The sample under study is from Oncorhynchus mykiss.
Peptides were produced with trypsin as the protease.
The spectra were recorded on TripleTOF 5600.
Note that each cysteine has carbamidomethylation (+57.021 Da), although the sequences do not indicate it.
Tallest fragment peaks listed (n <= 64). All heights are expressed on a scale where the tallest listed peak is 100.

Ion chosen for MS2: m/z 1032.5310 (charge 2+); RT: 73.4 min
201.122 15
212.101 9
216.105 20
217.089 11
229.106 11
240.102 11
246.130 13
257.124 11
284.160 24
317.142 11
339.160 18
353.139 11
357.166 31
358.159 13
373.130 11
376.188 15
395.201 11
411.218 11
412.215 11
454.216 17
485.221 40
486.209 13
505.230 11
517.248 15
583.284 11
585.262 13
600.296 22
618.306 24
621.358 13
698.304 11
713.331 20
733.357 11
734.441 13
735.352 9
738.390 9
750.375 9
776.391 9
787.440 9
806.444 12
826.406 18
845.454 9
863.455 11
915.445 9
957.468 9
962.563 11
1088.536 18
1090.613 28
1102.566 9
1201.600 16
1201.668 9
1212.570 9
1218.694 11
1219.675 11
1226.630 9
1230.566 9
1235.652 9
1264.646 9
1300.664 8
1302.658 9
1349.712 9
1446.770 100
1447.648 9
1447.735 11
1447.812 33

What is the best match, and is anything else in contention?
- LSTSQTPMQQVELFDLVK - almost certain, 99%

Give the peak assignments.
b2 (201.122), b3-H2O (284.160), int(LFD) (376.188), int(ELFD) (505.230), b6-H2O (600.296), b6 (618.306), y5 (621.358), int(PMQQVE) (713.331), y6 (734.441), y8 (962.563), y9 (1090.613), b11 (1201.600), y10-NH3 (1201.668), y10 (1218.694), y11 (1349.712), y12 (1446.770)

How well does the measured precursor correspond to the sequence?
The theoretical value, m/z 1032.5377, yields a relative error of -6.5 ppm.

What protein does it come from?
carnitine O-palmitoyltransferase (cpt1ab, A0A8C7VIN7), residues 684 to 701 (other genes whose proteins hold it: 2).

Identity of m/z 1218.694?
You are looking at y10 at m/z 1218.694, which corresponds to the last 10 residues (QQVELFDLVK), charge 1+.